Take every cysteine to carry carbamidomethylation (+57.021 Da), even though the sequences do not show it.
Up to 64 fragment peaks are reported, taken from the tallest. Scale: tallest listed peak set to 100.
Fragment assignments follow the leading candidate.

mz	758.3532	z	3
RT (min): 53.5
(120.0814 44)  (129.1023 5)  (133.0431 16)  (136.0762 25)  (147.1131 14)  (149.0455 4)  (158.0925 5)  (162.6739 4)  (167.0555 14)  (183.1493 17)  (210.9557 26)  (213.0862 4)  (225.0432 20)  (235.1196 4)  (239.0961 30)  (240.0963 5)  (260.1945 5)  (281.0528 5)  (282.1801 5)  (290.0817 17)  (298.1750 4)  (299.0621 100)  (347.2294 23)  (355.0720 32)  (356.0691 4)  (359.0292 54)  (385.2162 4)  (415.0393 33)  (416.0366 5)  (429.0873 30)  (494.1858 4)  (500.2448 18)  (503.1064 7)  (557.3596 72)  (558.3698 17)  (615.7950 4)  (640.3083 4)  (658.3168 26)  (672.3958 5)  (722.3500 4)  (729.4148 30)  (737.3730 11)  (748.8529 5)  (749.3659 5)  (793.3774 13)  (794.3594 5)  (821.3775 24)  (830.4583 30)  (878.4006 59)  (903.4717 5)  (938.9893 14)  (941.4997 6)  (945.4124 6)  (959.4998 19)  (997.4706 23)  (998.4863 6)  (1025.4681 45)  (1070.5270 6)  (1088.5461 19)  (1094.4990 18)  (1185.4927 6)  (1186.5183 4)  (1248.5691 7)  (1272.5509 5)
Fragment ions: [(147.11, "y1"), (260.19, "y2"), (347.23, "y3"), (557.36, "y5"), (672.40, "y6"), (729.41, "y7"), (830.46, "y8"), (959.50, "y9"), (1088.55, "y10"), (1248.57, "y11"), (385.22, "b3"), (500.24, "b4"), (658.32, "b6"), (821.38, "b7"), (878.40, "b8"), (1025.47, "b9"), (1185.49, "b10"), (129.10, "y1-H2O"), (941.50, "y9-H2O"), (1070.53, "y10-H2O"), (615.80, "y11-H2O 2+"), (640.31, "b6-H2O"), (793.38, "a7"), (997.47, "a9"), (213.09, "internal DP"), (290.08, "internal CE"), (298.18, "internal PIS"), (120.08, "imm(F)"), (133.04, "imm(C(cam))"), (136.08, "imm(Y)")]
Interpretation: RLDDGTYGFCEETGDPISLK
ID confidence: 0.99
Molecular formula: C97H149N25O36S
Monoisotopic mass: 2272.0318 Da
Error: +2.6 ppm
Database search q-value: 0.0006
Protein match: RNA polymerase-binding transcription factor DksA (dksA, Q57D94)
Taxon: Brucella abortus
Precursor neutral mass: 2272.038 Da
Cleavage: one end was not made by the enzyme
Stretches of unproven order: R1-D3, G5-T6, P16-I17

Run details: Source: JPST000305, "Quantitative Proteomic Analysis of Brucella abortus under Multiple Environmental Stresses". Origin (species): Brucella abortus. Sample details: strain: 104-M; material: cells. The digest was prepared with trypsin. Data were collected on Q Exactive.